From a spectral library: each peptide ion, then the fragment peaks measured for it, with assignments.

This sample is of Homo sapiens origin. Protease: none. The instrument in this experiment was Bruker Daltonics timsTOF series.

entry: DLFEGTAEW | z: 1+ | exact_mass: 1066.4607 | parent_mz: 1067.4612
229.12|154 = b(2)
277.11|100 = int. FE
331.17|125
341.14|170
359.16|261 = int. EGTA
361.15|78
371.17|77
376.18|316 = b(3)
387.18|99
417.17|98
418.24|341
429.18|99
447.22|118 = int. LFEG
456.16|115
460.20|210
470.19|113
477.23|133 = a(4)
488.21|319 = y(4)-18
505.22|390 = b(4)
509.21|81
515.23|104
517.24|109
529.24|112
530.23|78
532.21|100
545.23|104 = y(5)-18
546.23|178
557.26|93
562.24|299 = b(5)
569.25|139
576.25|288
585.22|136
587.26|286
604.22|110
617.27|130
618.29|307
627.27|164
635.28|407
644.26|81
645.29|840 = b(6)-18
648.34|85
649.26|86
651.21|88
663.29|430 = b(6)
672.30|139
674.27|175 = y(6)-18
688.32|170
689.32|262
691.29|337
692.28|159 = y(6)
695.29|109
698.30|222
707.32|89
716.32|999 = b(7)-18
734.32|515 = b(7)
750.30|109
817.36|177
821.33|93 = y(7)-18
839.35|162 = y(7)
845.36|551 = b(8)-18
863.38|450 = b(8)
936.43|171
1005.42|114
1069.55|178
$$$$
Match probability: 99%

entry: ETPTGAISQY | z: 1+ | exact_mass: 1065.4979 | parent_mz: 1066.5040
327.16|44 = int. PTGA
350.13|25
397.16|32 = y(3)
412.25|42
414.18|29
428.18|27
438.19|27
440.24|80 = int. PTGAI
450.18|70
457.24|68
468.20|78 = b(5)-18
510.26|154 = y(4)
514.26|34
521.23|64
527.27|45
529.26|29 = a(6)
539.24|368 = b(6)-18
541.28|50
543.26|25
557.25|316 = b(6)
570.29|48
578.25|35
585.37|50
592.28|32
604.26|31
607.32|35
609.28|33
614.26|36
618.26|130
624.33|27
625.32|59
633.33|28
637.33|33
638.32|106 = y(6)
642.34|143 = a(7)
652.32|283 = b(7)-18
655.33|174
670.34|473 = b(7)
675.29|54
678.31|27
694.28|30
711.35|49
739.24|26
739.35|98 = y(7)
742.31|31
754.34|41
757.37|66 = b(8)
758.36|24 = b(8)+i
772.33|28
774.38|35
818.38|65 = y(8)-18
836.41|999 = y(8)
836.66|34
849.40|51
867.41|154 = b(9)-18
885.41|111 = b(9)
903.35|30
969.57|237
988.45|42
1004.42|32
1030.45|87
1048.44|298
1049.47|42 = parent-17
1068.42|210
$$$$
Match probability: 99%